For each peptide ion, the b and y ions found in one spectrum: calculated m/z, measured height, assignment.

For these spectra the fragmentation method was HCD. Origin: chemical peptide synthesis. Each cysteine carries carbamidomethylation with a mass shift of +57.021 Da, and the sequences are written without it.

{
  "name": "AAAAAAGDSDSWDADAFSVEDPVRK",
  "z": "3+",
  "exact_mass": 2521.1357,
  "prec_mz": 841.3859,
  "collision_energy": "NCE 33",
  "peaks": [[214.119,999,"b3+"],[499.335,865,"y4+"],[285.156,616,"b4+"],[143.081,554,"b2+"],[356.193,358,"b5+"],[743.405,273,"y6+"],[929.505,260,"y8+"],[1076.573,216,"y9+"],[1147.611,186,"y10+"],[1448.702,172,"y13+"],[1333.675,160,"y12+"],[1262.638,151,"y11+"],[614.362,142,"y5+"],[147.113,138,"y1+"],[1048.464,111,"y19++"],[861.410,84,"y15++"],[427.230,80,"b6+"],[962.440,73,"y17++"],[1119.501,60,"y21++"],[303.214,52,"y2+"],[724.854,47,"y13++"],[1634.781,36,"y14+"],[250.171,28,"y4++"],[817.894,28,"y14++"]]
}

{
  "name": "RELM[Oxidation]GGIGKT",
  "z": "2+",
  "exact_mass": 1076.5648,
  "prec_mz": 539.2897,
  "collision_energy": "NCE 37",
  "peaks": [[660.313,999,"b6+"],[830.419,918,"b8+"],[773.397,911,"b7+"],[248.160,430,"y2+"],[305.182,362,"y3+"],[302.150,293,"b5++"],[330.660,181,"b6++"],[399.235,181,"b3+"],[546.270,180,"b4+"],[120.066,166,"y1+"],[603.292,114,"b5+"],[286.151,105,"b2+"],[532.309,43,"y6+"],[958.514,40,"b9+"],[418.266,30,"y4+"],[475.287,29,"y5+"],[415.713,24,"b8++"],[679.344,9,"y7+"]]
}

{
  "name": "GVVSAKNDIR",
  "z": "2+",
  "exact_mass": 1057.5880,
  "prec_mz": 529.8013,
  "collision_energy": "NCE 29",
  "peaks": [[288.203,999,"y2+"],[803.437,526,"y7+"],[771.400,441,"b8+"],[451.756,362,"y8++"],[402.222,229,"y7++"],[902.505,215,"y8+"],[716.405,179,"y6+"],[645.368,167,"y5+"],[157.097,149,"b2+"],[517.273,107,"y4+"],[256.166,95,"b3+"],[175.119,62,"y1+"],[343.198,40,"b4+"],[358.706,35,"y6++"],[501.291,31,"y9++"],[414.235,26,"b5+"],[442.745,24,"b9++"],[323.188,22,"y5++"],[542.330,9,"b6+"],[884.484,8,"b9+"],[403.230,8,"y3+"],[656.373,6,"b7+"]]
}

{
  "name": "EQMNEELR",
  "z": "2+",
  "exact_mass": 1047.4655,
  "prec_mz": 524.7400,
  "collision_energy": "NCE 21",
  "peaks": [[791.372,999,"y6+"],[660.331,966,"y5+"],[546.288,599,"y4+"],[417.246,582,"y3+"],[396.189,500,"y6++"],[288.203,462,"y2+"],[175.119,400,"y1+"],[258.108,382,"b2+"],[460.219,92,"y7++"],[389.149,54,"b3+"],[330.669,20,"y5++"],[761.277,16,"b6+"],[632.234,15,"b5+"],[874.361,12,"b7+"],[503.192,12,"b4+"],[919.430,4,"y7+"]]
}

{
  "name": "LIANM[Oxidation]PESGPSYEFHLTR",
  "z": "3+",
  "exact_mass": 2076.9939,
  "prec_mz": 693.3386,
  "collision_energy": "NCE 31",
  "peaks": [[760.362,999,"y13++"],[227.175,331,"b2+"],[673.378,268,"y5+"],[1293.622,263,"y11+"],[802.421,247,"y6+"],[647.315,241,"y11++"],[526.310,227,"y4+"],[1149.569,199,"y9+"],[1206.590,186,"y10+"],[389.251,182,"y3+"],[575.288,158,"y9++"],[1519.718,152,"y13+"],[276.167,137,"y2+"],[603.799,130,"y10++"],[965.484,122,"y7+"],[175.119,97,"y1+"],[559.291,97,"b5+"],[412.255,83,"b4+"],[1052.516,78,"y8+"],[833.880,66,"y14++"],[298.213,65,"b3+"],[337.193,63,"y5++"],[711.836,59,"y12++"],[926.420,59,"y16++"],[263.658,52,"y4++"],[1422.665,48,"y12+"],[483.246,35,"y7++"],[890.902,27,"y15++"],[526.762,24,"y8++"],[929.440,19,"b9+"],[1276.588,19,"b12+"],[785.386,17,"b7+"],[656.344,14,"b6+"],[401.714,13,"y6++"]]
}

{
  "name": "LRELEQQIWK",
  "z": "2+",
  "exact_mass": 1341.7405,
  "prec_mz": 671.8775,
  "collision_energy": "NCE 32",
  "peaks": [[333.192,999,"y2+"],[1010.563,868,"b8+"],[897.479,771,"b7+"],[147.113,634,"y1+"],[641.362,311,"b5+"],[449.243,277,"b7++"],[769.420,270,"b6+"],[1196.642,222,"b9+"],[385.214,215,"b6++"],[598.825,159,"b9++"],[446.276,114,"y3+"],[512.319,84,"b4+"],[702.393,60,"y5+"],[505.785,57,"b8++"],[270.192,53,"b2+"],[1073.563,53,"y8+"],[399.235,37,"b3+"],[574.335,36,"y4+"],[831.436,32,"y6+"],[321.184,31,"b5++"],[944.520,22,"y7+"],[615.336,16,"y9++"]]
}

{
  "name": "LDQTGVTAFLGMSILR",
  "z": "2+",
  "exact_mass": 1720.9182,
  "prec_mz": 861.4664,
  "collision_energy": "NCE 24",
  "peaks": [[1108.618,999,"y10+"],[1264.708,382,"y12+"],[676.381,354,"y6+"],[936.534,342,"y8+"],[1007.571,318,"y9+"],[1365.756,286,"y13+"],[789.465,245,"y7+"],[614.314,165,"b6+"],[1207.687,161,"y11+"],[357.177,133,"b3+"],[747.411,111,"y14++"],[488.319,108,"y4+"],[515.246,69,"b5+"],[619.360,68,"y5+"],[804.924,65,"y15++"],[1046.552,64,"b10+"],[458.225,61,"b4+"],[229.118,53,"b2+"],[175.119,40,"y1+"]]
}

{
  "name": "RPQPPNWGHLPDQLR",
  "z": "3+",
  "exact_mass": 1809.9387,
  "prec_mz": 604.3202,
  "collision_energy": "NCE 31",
  "peaks": [[628.341,999,"y5+"],[535.768,477,"b9++"],[933.469,375,"b8+"],[741.425,230,"y6+"],[416.262,150,"y3+"],[690.368,148,"b6+"],[592.310,138,"b10++"],[935.506,84,"y8+"],[382.220,80,"b3+"],[878.484,73,"y7+"],[715.370,61,"y12++"],[175.119,58,"y1+"],[439.746,53,"y7++"],[467.238,50,"b8++"],[254.161,34,"b2+"],[1070.528,33,"b9+"],[698.349,29,"b12++"],[531.289,27,"y4+"],[762.379,25,"b13++"],[561.296,25,"y9++"],[314.674,20,"y5++"],[468.257,20,"y8++"],[666.844,12,"y11++"],[240.140,11,"b4++"],[371.216,10,"y6++"],[1183.612,9,"b10+"],[827.926,7,"y14++"],[288.203,7,"y2+"],[479.272,5,"b4+"],[1235.628,5,"y10+"],[1332.681,5,"y11+"]]
}

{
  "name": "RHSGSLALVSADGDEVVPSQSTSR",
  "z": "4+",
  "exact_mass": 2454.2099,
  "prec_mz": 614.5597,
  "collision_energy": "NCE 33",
  "peaks": [[762.374,999,"y7+"],[381.691,391,"y7++"],[748.360,279,"b15++"],[709.374,218,"b7+"],[822.458,213,"b8+"],[683.839,197,"b14++"],[411.733,174,"b8++"],[355.191,168,"b7++"],[921.526,168,"b9+"],[665.321,142,"y6+"],[861.442,112,"y8+"],[461.267,103,"b9++"],[578.289,72,"y5+"],[450.231,70,"y4+"],[597.815,69,"b12++"],[638.337,53,"b6+"],[797.895,52,"b16++"],[431.225,48,"y8++"],[175.119,46,"y1+"],[319.672,44,"b6++"],[504.783,35,"b10++"],[525.253,29,"b5+"],[873.929,27,"y17++"],[1008.559,25,"b10+"],[626.326,25,"b13++"],[960.511,23,"y9+"],[363.199,21,"y3+"],[1079.596,19,"b11+"],[1194.623,15,"b12+"],[263.130,11,"b5++"],[294.167,8,"b2+"]]
}

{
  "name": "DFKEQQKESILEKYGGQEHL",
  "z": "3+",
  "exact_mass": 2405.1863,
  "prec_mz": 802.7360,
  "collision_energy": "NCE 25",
  "peaks": [[802.420,999,"b13++"],[1008.505,59,"y17++"],[640.305,51,"y6+"],[269.161,51,"y2+"],[1069.524,49,"b18++"],[738.372,39,"b12++"],[931.463,36,"y8+"],[883.952,33,"b14++"],[1060.506,30,"y9+"],[943.984,27,"y16++"],[520.240,27,"b4+"],[687.357,21,"y12++"],[587.299,18,"y10++"],[617.309,18,"b10++"],[879.955,18,"y15++"],[1173.590,16,"y10+"],[776.357,15,"b6+"],[466.235,14,"y8++"],[1072.553,14,"y18++"],[751.878,14,"y13++"],[1005.002,12,"b17++"],[530.757,12,"y9++"],[648.299,12,"b5+"],[583.283,11,"y5+"],[560.767,10,"b9++"],[815.925,9,"y14++"],[1346.695,9,"b11+"],[398.203,9,"y3+"],[673.851,9,"b11++"],[263.103,8,"b2+"]]
}

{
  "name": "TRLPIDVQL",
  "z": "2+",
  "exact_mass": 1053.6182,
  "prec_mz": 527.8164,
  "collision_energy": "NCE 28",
  "peaks": [[696.404,999,"b6+"],[795.472,518,"b7+"],[398.240,197,"b7++"],[923.531,195,"b8+"],[348.706,158,"b6++"],[581.377,154,"b5+"],[260.160,130,"y2+"],[132.102,89,"y1+"],[371.240,62,"b3+"],[258.156,34,"b2+"],[462.269,32,"b8++"],[234.650,14,"b4++"],[684.393,13,"y6+"],[359.229,12,"y3+"],[468.293,8,"b4+"],[797.477,7,"y7+"],[291.192,5,"b5++"],[474.256,3,"y4+"]]
}

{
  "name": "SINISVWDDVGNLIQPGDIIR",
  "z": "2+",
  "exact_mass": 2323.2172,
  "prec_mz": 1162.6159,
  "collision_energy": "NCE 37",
  "peaks": [[670.388,999,"y6+"],[315.166,899,"b3+"],[401.287,588,"y3+"],[175.119,450,"y1+"],[201.123,389,"b2+"],[798.447,357,"y7+"],[1195.679,297,"y11+"],[911.531,200,"y8+"],[1294.748,157,"y12+"],[1409.775,157,"y13+"],[1710.881,133,"y15+"],[1024.615,118,"y9+"],[428.250,103,"b4+"],[1526.785,99,"b14+"],[288.203,92,"y2+"]]
}